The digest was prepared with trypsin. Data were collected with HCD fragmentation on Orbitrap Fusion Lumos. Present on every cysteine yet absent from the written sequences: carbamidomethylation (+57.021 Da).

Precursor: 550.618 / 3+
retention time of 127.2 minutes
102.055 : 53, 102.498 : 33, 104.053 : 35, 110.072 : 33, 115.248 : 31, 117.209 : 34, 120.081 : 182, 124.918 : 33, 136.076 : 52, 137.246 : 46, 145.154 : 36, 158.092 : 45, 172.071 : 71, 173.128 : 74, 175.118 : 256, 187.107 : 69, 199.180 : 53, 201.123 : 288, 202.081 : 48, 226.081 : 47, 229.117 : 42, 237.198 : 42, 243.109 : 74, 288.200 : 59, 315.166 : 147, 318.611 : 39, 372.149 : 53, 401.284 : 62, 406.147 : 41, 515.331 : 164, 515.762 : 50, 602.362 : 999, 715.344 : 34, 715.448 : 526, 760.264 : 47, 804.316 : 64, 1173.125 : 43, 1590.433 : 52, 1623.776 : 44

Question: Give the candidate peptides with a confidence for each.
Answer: NGAEFTDSLISNLLR
Confidence: 0.99
Could also be: n/a

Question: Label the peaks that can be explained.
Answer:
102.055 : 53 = Imm-E, 102.498 : 33 = ?, 104.053 : 35 = ?, 110.072 : 33 = ?, 115.248 : 31 = ?, 117.209 : 34 = ?, 120.081 : 182 = Imm-F, 124.918 : 33 = ?, 136.076 : 52 = ?, 137.246 : 46 = ?, 145.154 : 36 = ?, 158.092 : 45 = y1-NH3, 172.071 : 71 = b2, 173.128 : 74 = internal SL-CO, 175.118 : 256 = y1, 187.107 : 69 = ?, 199.180 : 53 = ?, 201.123 : 288 = internal SL, 202.081 : 48 = internal SN, 226.081 : 47 = b3-NH3, 229.117 : 42 = ?, 237.198 : 42 = ?, 243.109 : 74 = b3, 288.200 : 59 = y2, 315.166 : 147 = internal ISN, 318.611 : 39 = ?, 372.149 : 53 = b4, 401.284 : 62 = y3, 406.147 : 41 = ?, 515.331 : 164 = y4, 515.762 : 50 = ?, 602.362 : 999 = y5, 715.344 : 34 = ?, 715.448 : 526 = y6, 760.264 : 47 = ?, 804.316 : 64 = b8-H2O, 1173.125 : 43 = ?, 1590.433 : 52 = ?, 1623.776 : 44 = ?

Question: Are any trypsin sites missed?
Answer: It has none.

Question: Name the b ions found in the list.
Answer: b2, b3 and b4.

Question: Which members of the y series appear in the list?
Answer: y1, y2, y3, y4, y5 and y6.

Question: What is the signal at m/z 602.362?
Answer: Ion: y5. m/z: 602.362. Corresponds to the last 5 residues (SNLLR), charge 1+.